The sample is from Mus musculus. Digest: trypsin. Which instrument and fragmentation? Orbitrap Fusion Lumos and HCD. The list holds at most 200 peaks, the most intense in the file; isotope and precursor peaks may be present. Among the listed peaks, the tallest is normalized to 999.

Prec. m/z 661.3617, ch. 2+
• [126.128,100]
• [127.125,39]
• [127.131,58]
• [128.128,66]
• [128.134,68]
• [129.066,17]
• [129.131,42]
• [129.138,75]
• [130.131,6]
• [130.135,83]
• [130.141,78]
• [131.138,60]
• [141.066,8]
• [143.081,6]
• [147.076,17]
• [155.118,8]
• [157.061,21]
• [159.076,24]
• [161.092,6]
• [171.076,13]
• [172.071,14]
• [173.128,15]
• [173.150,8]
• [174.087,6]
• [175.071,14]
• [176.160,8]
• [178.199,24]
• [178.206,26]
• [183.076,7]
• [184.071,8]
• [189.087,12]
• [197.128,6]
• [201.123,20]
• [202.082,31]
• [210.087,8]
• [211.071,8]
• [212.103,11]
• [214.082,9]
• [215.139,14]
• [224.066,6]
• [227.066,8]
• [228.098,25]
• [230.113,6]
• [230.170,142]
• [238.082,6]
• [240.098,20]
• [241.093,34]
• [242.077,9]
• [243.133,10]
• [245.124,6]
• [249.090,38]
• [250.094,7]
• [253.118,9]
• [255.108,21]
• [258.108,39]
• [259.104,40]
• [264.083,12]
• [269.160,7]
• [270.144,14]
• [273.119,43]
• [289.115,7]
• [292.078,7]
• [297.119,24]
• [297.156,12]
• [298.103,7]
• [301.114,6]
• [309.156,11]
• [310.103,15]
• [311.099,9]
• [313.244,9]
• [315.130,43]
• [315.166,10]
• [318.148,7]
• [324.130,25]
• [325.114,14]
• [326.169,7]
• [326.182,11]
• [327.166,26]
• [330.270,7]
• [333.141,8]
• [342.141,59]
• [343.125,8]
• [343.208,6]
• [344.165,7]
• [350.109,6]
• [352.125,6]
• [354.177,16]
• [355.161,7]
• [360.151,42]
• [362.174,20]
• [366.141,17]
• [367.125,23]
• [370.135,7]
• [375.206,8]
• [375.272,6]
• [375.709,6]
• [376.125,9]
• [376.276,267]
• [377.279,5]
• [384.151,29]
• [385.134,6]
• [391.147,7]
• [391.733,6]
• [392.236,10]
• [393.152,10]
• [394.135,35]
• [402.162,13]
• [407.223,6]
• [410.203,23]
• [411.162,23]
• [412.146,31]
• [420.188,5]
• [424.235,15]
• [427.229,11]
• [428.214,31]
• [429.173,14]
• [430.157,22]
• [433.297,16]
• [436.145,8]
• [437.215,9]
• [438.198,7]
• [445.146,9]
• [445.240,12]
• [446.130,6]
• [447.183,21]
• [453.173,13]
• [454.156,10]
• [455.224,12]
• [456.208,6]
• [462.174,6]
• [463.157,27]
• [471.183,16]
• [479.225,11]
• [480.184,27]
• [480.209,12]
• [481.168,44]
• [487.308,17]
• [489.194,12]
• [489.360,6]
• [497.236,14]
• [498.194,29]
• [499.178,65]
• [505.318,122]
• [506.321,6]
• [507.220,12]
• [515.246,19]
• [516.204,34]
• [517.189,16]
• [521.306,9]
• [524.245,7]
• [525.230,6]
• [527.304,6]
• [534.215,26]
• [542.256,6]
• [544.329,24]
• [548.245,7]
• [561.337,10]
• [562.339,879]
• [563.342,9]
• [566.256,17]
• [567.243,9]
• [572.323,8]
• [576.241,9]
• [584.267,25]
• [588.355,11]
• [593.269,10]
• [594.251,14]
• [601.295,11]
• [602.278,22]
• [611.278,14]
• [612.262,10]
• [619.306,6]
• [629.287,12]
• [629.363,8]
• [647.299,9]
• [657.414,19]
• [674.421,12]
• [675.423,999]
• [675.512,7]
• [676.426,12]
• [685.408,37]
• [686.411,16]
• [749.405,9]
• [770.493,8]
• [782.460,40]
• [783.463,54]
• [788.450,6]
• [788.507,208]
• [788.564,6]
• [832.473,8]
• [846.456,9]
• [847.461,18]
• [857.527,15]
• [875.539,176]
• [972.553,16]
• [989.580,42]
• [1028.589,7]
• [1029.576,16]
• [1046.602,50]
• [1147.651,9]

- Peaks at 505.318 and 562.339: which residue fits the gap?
  They sit 57.021 apart, and that matches glycine (G) (residue mass 57.021).

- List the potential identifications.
  SSTGNSILGEK[+229.1629], 0.99

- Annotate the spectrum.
  y_1 at 376.276 | y_2 at 505.318 | y_3 at 562.339 | y_4 at 675.423 | y_5 at 788.507 | y_6 at 875.539 | y_7 at 989.580 | y_8 at 1046.602 | y_9 at 1147.651 | b_2 at 175.071 | b_4 at 333.141 | b_5 at 447.183 | b_6 at 534.215 | b_7 at 647.299 | y_2-H2O at 487.308 | y_3-H2O at 544.329 | y_4-H2O at 657.414 | y_5-H2O at 770.493 | y_6-H2O at 857.527 | y_7-NH3 at 972.553 | y_8-H2O at 1028.589 | y_8-NH3 at 1029.576 | b_2-H2O at 157.061 | b_3-H2O at 258.108 | b_4-H2O at 315.130 | b_5-H2O at 429.173 | b_5-NH3 at 430.157 | b_6-H2O at 516.204 | b_6-NH3 at 517.189 | b_7-H2O at 629.287 | a_2 at 147.076 | a_7 at 619.306 | internal-TG-H2O at 141.066 | internal-TG at 159.076 | internal-ST-CO at 161.092 | internal-ST-H2O at 171.076 | internal-GN at 172.071 | internal-SI-CO at 173.128 | internal-NS-CO at 174.087 | internal-NS-H2O at 184.071 | internal-ST at 189.087 | internal-SI at 201.123 | internal-NS at 202.082 | internal-GNS-H2O at 241.093 | internal-TGN-H2O at 255.108 | internal-GNS at 259.104 | internal-TGN at 273.119 | internal-NSI-H2O at 297.156 | internal-NSI at 315.166 | internal-STGN at 360.151 | intact tag at 230.170 | reporter ion at 126.128 | reporter ion at 127.125 | reporter ion at 127.131 | reporter ion at 128.128 | reporter ion at 128.134 | reporter ion at 129.131 | reporter ion at 129.138 | reporter ion at 130.131 | reporter ion at 130.135 | reporter ion at 130.141 | reporter ion at 131.138 | y_1 isotope at 377.279 | y_2 isotope at 506.321 | y_3 isotope at 563.342 | y_4 isotope at 676.426

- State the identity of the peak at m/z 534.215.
  The peak at m/z 534.215 comes from b_6, that is, the first 6 residues (SSTGNS), charge 1+.

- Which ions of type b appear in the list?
  b2, b4, b5, b6 and b7.

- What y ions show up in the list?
  y1, y2, y3, y4, y5, y6, y7, y8 and y9.

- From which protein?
  GTPase IMAP family member 4 (Gimap4, Q99JY3), residues 44 to 54.